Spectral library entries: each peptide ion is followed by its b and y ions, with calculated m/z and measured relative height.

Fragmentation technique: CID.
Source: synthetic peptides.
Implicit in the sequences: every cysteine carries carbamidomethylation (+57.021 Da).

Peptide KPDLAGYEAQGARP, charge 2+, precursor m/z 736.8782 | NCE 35
226.155=71 <b2>
272.172=12 <y2>
341.182=93 <b3>
343.209=30 <y3>
364.688=17 <y7^2>
373.198=38 <b7^2>
400.230=84 <y4>
446.220=33 <y8^2>
454.266=83 <b4>
473.237=33 <b9^2>
510.249=50 <y10^2>
525.303=147 <b5>
528.289=55 <y5>
537.267=68 <b10^2>
566.791=70 <y11^2>
582.325=140 <b6>
599.326=172 <y6>
601.296=64 <b12^2>
624.304=79 <y12^2>
672.831=702 <y13^2>
679.347=628 <b13^2>
728.369=1000 <y7>
745.388=28 <b7>
874.430=148 <b8>
891.432=138 <y8>
945.468=51 <b9>
948.453=532 <y9>
1019.490=367 <y10>
1073.526=64 <b10>
1130.548=27 <b11>
1132.575=335 <y11>
1201.585=19 <b12>
1247.601=334 <y12>
1344.654=184 <y13>
1357.686=27 <b13>

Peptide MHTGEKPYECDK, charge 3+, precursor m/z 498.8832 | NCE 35
147.113=5 <y1>
185.581=1 <b3^2>
211.589=1 <y3^2>
262.140=3 <y2>
269.107=325 <b2>
276.110=1 <y4^2>
278.613=1 <b5^2>
342.660=5 <b6^2>
370.154=46 <b3>
391.187=7 <b7^2>
406.168=220 <y6^2>
422.170=13 <y3>
427.176=3 <b4>
470.216=23 <y7^2>
472.718=11 <b8^2>
534.737=7 <y8^2>
537.240=2 <b9^2>
551.213=17 <y4>
556.218=25 <b5>
563.248=196 <y9^2>
613.772=1000 <y10^2>
617.255=6 <b10^2>
674.768=89 <b11^2>
682.301=180 <y11^2>
684.313=50 <b6>
714.276=25 <y5>
811.329=79 <y6>
939.424=5 <y7>
944.429=1 <b8>
1068.467=1 <y8>
1125.488=1 <y9>

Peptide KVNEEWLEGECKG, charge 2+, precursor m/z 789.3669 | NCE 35
228.171=13 <b2>
340.139=8 <y6^2>
342.214=30 <b3>
364.165=469 <y3>
450.235=11 <b7^2>
471.256=101 <b4>
493.208=53 <y4>
543.267=25 <b9^2>
550.229=904 <y5>
554.242=19 <y9^2>
600.299=205 <b5>
607.788=12 <b10^2>
679.272=577 <y6>
725.319=69 <y12^2>
751.851=87 <b12^2>
792.356=36 <y7>
899.462=624 <b7>
978.435=752 <y8>
1028.505=1000 <b8>
1085.526=133 <b9>
1107.478=445 <y9>
1214.569=723 <b10>
1236.520=163 <y10>
1350.563=625 <y11>
1374.599=410 <b11>
1449.631=346 <y12>

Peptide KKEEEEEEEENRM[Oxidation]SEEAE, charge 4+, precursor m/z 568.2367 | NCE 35
219.098=112 <y2>
257.197=1 <b2>
258.145=3 <b4^2>
258.461=3 <b6^3>
322.666=1 <b5^2>
348.140=20 <y3>
386.240=4 <b3>
387.187=4 <b6^2>
387.503=4 <b9^3>
430.517=8 <b10^3>
434.179=4 <y7^2>
451.709=7 <b7^2>
468.532=3 <b11^3>
477.183=18 <y4>
491.201=8 <y8^2>
515.282=7 <b4>
516.230=24 <b8^2>
520.565=60 <b12^3>
564.215=1 <y5>
580.751=18 <b9^2>
598.588=80 <b14^3>
641.602=154 <b15^3>
644.325=5 <b5>
684.616=1000 <b16^3>
684.765=1000 <y11^2>
711.250=22 <y6>
714.615=36 <y17^3>
749.286=2 <y12^2>
773.368=4 <b6>
853.862=13 <b13^2>
867.351=1 <y7>
878.328=1 <y14^2>
897.378=11 <b14^2>
902.410=1 <b7>
942.850=1 <y15^2>
961.900=27 <b15^2>
981.394=1 <y8>
1007.371=1 <y16^2>
1026.421=107 <b16^2>
1031.453=3 <b8>
1110.437=1 <y9>
1160.495=1 <b9>
1289.538=1 <b10>

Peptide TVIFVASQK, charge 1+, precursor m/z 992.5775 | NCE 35
275.171=2 <y2>
314.207=123 <b3>
362.203=531 <y3>
433.241=1000 <y4>
461.276=335 <b4>
532.309=821 <y5>
560.344=359 <b5>
631.381=286 <b6>
679.377=992 <y6>
718.413=209 <b7>
792.461=731 <y7>
846.472=158 <b8>
891.530=20 <y8>

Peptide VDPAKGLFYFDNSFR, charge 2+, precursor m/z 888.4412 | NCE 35
312.155=13 <b3>
322.187=13 <y2>
341.200=2 <b7^2>
383.193=47 <b4>
409.219=29 <y3>
496.266=2 <b9^2>
511.287=29 <b5>
523.262=342 <y4>
548.248=2 <y8^2>
568.309=31 <b6>
604.790=1 <y9^2>
627.314=2 <b11^2>
633.301=1 <y10^2>
638.289=95 <y5>
681.393=117 <b7>
684.335=2 <b12^2>
727.851=2 <b13^2>
732.867=28 <y12^2>
785.358=235 <y6>
801.385=3 <b14^2>
828.461=97 <b8>
838.907=109 <y14^2>
948.421=398 <y7>
991.525=57 <b9>
1095.489=591 <y8>
1138.593=28 <b10>
1208.573=171 <y9>
1253.620=150 <b11>
1265.595=1000 <y10>
1367.663=6 <b12>
1393.690=78 <y11>
1454.695=6 <b13>
1464.727=20 <y12>
1561.780=14 <y13>
1601.763=13 <b14>